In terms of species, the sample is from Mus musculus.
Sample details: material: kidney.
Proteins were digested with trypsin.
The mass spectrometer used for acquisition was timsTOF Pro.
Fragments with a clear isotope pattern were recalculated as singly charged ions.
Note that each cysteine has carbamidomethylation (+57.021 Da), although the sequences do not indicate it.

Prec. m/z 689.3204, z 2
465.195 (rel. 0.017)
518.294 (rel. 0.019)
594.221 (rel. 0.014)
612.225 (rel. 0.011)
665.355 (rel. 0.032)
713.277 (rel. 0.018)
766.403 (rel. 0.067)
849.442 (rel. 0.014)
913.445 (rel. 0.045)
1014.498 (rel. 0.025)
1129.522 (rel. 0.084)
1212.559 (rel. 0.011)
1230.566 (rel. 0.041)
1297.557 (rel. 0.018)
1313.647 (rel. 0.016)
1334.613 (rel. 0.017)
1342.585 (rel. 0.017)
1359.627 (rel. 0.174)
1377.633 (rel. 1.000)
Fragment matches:
  518.294 y3 +K(hib)ER
  665.355 y4 +F
  766.403 y5 +T
  913.445 y6 +M(ox)
  1014.498 y7 +T
  1129.522 y8 +D
  1230.566 y9 +T
  465.195 b4
  612.225 b5 +M(ox)
  713.277 b6 +T
  849.442 y6-CH4SO
  1212.559 y9-H2O
  594.221 b5-H2O
  1377.633 prec
ID: FTDTM(ox)TFK(hib)ER
Estimated confidence: fairly high
Modified residues: oxidation on M5 and hydroxyisobutyrylation on K8; Molecular formula: C60H92N14O21S; Mass error: -1.4 ppm; Bond coverage: 7 of 9; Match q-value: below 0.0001; Order taken from the database: K8-R10